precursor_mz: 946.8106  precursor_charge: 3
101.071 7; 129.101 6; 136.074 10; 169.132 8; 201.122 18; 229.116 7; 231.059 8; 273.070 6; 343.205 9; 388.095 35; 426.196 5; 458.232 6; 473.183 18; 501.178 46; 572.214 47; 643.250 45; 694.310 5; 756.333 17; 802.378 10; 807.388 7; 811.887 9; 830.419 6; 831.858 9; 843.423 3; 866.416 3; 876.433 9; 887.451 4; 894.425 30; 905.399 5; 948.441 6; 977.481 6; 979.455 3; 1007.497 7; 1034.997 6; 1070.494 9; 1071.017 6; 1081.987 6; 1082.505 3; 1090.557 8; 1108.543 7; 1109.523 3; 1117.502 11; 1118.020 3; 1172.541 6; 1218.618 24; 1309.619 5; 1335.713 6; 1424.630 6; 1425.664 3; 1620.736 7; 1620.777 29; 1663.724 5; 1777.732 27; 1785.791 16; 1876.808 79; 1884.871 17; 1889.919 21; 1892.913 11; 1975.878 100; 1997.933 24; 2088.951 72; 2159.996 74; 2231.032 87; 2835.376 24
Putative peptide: DIYDQKLTLQPVDNSTISLQM[+15.9949]GTNK
Estimated probability: 0.90
Share of listed intensity explained: 19%
Backbone bonds with an ion: 11 of 24
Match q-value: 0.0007
Neutral mass: 2837.410 Da
Fragment matches:
894.425 → y8
1620.777 → y15
1218.618 → b10
201.122 → a2
802.378 → y15-NH3++
136.074 → immonium Y
876.433 → b7
1090.557 → b9
101.071 → immonium Q
229.116 → b2
1007.497 → b18-H2O++
1108.543 → y10
807.388 → y7
977.481 → b8
1424.630 → y13
129.101 → y1-H2O
830.419 → y8-CH4SO
1309.619 → y12
694.310 → y6
866.416 → y16-NH3++

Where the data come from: Species in the dataset: Homo sapiens and Mus musculus. Experimental condition: method: HCD, Orbitrap MS/MS peak list (MaxQuant). The digest was prepared with trypsin. Charge deconvolution was applied to those fragments whose charge was readable.